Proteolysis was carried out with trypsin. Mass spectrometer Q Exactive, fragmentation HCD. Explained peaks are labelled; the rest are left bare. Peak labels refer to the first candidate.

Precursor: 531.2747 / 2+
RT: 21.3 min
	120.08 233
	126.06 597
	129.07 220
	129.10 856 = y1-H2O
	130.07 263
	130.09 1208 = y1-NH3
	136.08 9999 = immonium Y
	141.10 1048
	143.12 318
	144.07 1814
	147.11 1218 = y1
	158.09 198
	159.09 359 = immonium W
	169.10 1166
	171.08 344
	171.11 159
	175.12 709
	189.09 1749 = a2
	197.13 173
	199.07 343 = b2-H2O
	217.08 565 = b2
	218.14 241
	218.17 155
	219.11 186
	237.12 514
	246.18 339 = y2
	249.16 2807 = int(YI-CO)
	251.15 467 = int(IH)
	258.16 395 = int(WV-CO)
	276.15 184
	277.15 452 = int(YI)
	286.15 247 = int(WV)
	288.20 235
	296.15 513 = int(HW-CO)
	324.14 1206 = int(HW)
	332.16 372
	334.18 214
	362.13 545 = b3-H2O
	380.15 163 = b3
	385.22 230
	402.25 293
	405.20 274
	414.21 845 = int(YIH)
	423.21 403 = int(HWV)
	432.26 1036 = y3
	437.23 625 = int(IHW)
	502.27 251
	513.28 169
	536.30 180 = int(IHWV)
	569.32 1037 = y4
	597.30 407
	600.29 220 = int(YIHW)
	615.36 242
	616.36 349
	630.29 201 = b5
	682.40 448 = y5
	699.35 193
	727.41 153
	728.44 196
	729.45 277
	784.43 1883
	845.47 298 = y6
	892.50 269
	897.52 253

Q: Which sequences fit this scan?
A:
- DTYIHWVK	99%

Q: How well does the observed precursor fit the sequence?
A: theoretical_mz=531.2744; error=+0.6 ppm.

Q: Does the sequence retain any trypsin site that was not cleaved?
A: None were missed.

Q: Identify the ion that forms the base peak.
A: m/z 136.08 is due to immonium Y, that is, the immonium ion of tyrosine.